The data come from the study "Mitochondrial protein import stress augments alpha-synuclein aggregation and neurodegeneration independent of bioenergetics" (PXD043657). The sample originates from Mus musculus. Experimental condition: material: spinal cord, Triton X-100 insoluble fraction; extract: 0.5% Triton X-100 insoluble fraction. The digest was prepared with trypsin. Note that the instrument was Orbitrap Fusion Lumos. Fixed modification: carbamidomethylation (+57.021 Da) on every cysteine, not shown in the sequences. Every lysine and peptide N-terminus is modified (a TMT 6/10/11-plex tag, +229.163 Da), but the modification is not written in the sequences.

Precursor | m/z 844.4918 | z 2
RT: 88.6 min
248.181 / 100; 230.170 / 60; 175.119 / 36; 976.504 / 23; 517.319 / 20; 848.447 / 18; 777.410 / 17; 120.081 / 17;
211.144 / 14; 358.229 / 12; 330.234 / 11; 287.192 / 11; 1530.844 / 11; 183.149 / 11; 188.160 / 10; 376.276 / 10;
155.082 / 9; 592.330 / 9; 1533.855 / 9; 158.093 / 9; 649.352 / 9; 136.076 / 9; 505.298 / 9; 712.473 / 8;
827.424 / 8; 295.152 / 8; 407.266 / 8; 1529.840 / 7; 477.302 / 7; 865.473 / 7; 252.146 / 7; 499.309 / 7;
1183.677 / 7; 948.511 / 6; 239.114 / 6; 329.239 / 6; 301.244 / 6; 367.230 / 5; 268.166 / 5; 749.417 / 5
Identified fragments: 175.119 = y(1); 712.473 = y(6); 1183.677 = y(11); 287.192 = b(1); 358.229 = b(2); 505.298 = b(3); 592.330 = b(4); 649.352 = b(5); 777.410 = b(6); 848.447 = b(7); 976.504 = b(8); 158.093 = y(1)-NH3; 330.234 = a(2); 477.302 = a(3); 749.417 = a(6); 948.511 = a(8); 120.081 = F immonium; 230.170 = cleaved tag
ID: GAFSGQAQPLLTLR
Assignment confidence: 99%
PTMs: only the fixed ones | Elemental formula: C73[13C]4H127N20[15N]O21 | Theoretical neutral mass: 1686.9620 Da | Mass error: +4.2 ppm | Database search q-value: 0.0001 | Protein: TBC1 domain family member 5 (Tbc1d5, Q80XQ2) | Residues: 747-760 | Precursor neutral mass: 1686.969 Da | Order not fixed by the main ion series: P9-L13